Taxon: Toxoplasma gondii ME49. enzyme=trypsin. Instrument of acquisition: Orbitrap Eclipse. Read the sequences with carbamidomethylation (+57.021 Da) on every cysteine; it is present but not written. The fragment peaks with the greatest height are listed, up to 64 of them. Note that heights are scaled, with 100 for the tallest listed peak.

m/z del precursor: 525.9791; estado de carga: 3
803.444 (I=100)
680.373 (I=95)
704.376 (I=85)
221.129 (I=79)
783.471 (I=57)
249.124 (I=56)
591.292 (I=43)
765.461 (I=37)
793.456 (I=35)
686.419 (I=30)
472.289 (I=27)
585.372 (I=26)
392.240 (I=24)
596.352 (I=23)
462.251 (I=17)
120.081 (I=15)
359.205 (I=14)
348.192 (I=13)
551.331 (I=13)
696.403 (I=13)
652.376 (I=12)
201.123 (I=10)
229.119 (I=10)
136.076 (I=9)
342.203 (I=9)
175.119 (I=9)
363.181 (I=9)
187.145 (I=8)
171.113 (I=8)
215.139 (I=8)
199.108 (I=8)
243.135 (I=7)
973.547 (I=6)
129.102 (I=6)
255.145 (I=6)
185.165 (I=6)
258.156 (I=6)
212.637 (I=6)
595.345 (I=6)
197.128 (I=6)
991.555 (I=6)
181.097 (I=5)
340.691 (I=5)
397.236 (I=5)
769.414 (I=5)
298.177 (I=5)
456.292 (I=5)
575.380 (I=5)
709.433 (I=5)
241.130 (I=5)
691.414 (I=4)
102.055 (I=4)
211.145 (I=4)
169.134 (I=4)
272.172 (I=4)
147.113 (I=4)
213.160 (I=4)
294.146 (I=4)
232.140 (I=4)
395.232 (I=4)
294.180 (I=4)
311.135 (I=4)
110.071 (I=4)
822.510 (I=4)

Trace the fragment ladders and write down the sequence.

Given a precursor m/z of 525.9791 and a charge of 3+, the neutral mass equals 1574.915 Da.

Beginning at water plus a proton (19.018), read the y ions from the C-terminus:
y1 175.119: +156.101 = R
y2 272.172: +97.053 = P
y3 359.205: +87.033 = S
y4 472.289: +113.084 = L/I
y5 585.372: +113.083 = L/I
y6 686.419: +101.047 = T
y7 783.471: +97.052 = P
From the last y ion to the intact peptide (MH+): 792.45 = unidentified residues

b-ion series, N-terminus onward, starting at 1.007 (a proton):
b2 258.156: +257.149 = a gap that fits E + K, or R + T (order open)
b ion 551.331: +293.175 = a gap that fits H + R (order open)
b ion 680.373: +129.042 = E
b ion 793.456: +113.083 = L/I
b ion 991.555: +198.099 = a gap that fits P + T (order open)

Reading, N- to C-terminus: [257.149][293.175]ELPTLLSPR (unresolved stretches are given as masses). L = Leu or Ile.

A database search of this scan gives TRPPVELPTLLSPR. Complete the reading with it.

257.149 Da is TR, whose residues add up to 257.149.
293.175 Da is PPV, whose residues add up to 293.174.
Calculated mass 1574.914 Da; observed 1574.915 Da.

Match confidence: very strong
Assignments: b6 = 680.373; y7 = 783.471; y7-H2O = 765.461; b7 = 793.456; y6 = 686.419; y4 = 472.289; y5 = 585.372; y7^2 = 392.240; y3 = 359.205; b5 = 551.331; a6 = 652.376; int(VEL) = 342.203; y1 = 175.119; b9-H2O = 973.547; y2-NH3 = 255.145; b2 = 258.156; b9 = 991.555; b6^2 = 340.691; b7^2 = 397.236; int(LSP) = 298.177; b2-NH3 = 241.130; E immonium = 102.055; y2 = 272.172; int(PPV) = 294.180